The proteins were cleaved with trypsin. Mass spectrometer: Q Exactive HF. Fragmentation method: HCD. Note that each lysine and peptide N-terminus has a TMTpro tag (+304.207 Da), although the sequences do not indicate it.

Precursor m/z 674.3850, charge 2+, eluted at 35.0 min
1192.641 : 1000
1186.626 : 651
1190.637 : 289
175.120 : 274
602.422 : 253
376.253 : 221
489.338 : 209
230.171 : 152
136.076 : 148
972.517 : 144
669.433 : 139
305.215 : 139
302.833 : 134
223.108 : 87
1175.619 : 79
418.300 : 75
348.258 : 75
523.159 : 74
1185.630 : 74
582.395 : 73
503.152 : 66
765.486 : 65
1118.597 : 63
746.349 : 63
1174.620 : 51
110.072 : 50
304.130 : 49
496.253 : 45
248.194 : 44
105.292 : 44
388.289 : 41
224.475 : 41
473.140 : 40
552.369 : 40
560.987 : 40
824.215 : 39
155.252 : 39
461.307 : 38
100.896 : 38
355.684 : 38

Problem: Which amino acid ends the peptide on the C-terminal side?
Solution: Arginine, i.e. R.

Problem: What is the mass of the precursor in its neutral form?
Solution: 1346.755 Da. Working: subtract the proton mass 1.00728 from the m/z, then multiply by 2.

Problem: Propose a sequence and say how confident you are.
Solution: ALIYSASYR
Assignment confidence: 99%

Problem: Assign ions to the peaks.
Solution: {"136.076": "Y immonium", "175.120": "y1", "305.215": "tag ion", "348.258": "a1", "376.253": "b1", "489.338": "b2", "496.253": "y4", "602.422": "b3", "746.349": "y6", "765.486": "b4", "972.517": "y8"}